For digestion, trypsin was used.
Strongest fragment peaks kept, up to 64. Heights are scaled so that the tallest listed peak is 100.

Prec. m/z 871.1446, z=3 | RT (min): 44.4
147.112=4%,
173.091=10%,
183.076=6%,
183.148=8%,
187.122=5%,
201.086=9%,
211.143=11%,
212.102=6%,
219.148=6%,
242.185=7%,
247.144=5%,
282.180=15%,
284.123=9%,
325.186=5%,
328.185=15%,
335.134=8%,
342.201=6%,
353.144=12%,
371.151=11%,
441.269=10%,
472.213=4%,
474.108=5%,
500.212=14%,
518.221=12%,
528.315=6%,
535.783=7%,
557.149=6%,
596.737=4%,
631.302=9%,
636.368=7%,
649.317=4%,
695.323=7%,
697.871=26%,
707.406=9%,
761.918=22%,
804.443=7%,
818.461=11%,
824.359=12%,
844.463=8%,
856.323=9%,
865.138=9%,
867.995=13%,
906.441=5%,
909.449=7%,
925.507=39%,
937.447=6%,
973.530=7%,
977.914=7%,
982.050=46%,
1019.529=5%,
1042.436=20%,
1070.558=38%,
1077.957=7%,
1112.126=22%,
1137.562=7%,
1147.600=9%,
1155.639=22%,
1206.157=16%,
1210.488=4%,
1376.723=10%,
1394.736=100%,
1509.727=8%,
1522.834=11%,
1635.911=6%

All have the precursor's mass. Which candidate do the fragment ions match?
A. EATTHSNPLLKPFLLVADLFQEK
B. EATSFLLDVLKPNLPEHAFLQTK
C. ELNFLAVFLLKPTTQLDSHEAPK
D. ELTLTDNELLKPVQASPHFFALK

Select B (EATSFLLDVLKPNLPEHAFLQTK). Count the b and y ions that match: 4 for A, 20 for B, 1 for C and 2 for D.

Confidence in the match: 99%
Peak annotations:
y1: 147.112
a2: 173.091
b2-18: 183.076
int LP-28: 183.148
b2: 201.086
int LP: 211.143
int PN: 212.102
int LK: 242.185
b3-18: 284.123
int PNL: 325.186
int LDV: 328.185
int LLD: 342.201
b4-18: 371.151
int LLDV: 441.269
b5-18: 518.221
y9^2+: 535.783
b6-18: 631.302
y5: 636.368
b6: 649.317
y12^2+: 697.871
y6: 707.406
y13^2+: 761.918
y21^3+: 804.443
y14^2+: 818.461
y7: 844.463
prec-18^3+: 865.138
y15^2+: 867.995
y16^2+: 925.507
y17-17^2+: 973.530
y17^2+: 982.050
y9: 1070.558
y19^2+: 1112.126
y20^2+: 1155.639
y21^2+: 1206.157
y12-18: 1376.723
y12: 1394.736
y13: 1522.834
y14: 1635.911